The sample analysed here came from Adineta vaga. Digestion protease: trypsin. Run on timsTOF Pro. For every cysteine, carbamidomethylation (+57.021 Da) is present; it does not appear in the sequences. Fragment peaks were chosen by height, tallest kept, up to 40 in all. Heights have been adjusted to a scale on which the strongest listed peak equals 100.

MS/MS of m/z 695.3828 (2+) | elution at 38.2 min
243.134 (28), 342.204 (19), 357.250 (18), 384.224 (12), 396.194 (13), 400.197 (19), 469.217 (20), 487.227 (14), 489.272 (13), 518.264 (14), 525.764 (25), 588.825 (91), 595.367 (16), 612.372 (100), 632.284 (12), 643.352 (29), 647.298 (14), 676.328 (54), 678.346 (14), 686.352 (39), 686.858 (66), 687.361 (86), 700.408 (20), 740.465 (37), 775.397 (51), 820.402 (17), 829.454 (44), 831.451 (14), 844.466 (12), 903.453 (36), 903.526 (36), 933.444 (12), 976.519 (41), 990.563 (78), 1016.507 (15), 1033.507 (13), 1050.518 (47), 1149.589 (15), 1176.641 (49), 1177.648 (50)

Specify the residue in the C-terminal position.
Residue: lysine (K).

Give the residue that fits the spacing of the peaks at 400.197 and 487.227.
They sit 87.030 apart, and that matches serine (S) (residue mass 87.032).

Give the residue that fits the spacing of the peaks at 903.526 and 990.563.
Here the gap is 87.037, a match for serine (S) with its residue mass of 87.032.

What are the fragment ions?
| m/z | ion |
|---|---|
| 357.25 | y3 |
| 612.37 | y6 |
| 740.47 | y7 |
| 903.53 | y8 |
| 990.56 | y9 |
| 1176.64 | y10 |
| 588.83 | y10^2+ |
| 400.20 | b3 |
| 487.23 | b4 |
| 1033.51 | b9 |
| 469.22 | b4-H2O |
| 632.28 | b5-H2O |
| 686.86 | precursor-NH3^2+ |
| 384.22 | int(KPAS) |
| 687.36 | precursor-NH3^2+ M+1 |
| 1177.65 | y10 M+1 |

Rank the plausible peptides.
NVWSYKPASPIK, probability 0.99
Apparently also in the isolation window: ELVFQVEEDRK (2+, m/z 696.36): b2 243.13, b3 342.20, b4 489.27, y5 676.33, y6 775.40, y7 903.45, y8 1050.52, y9 1149.59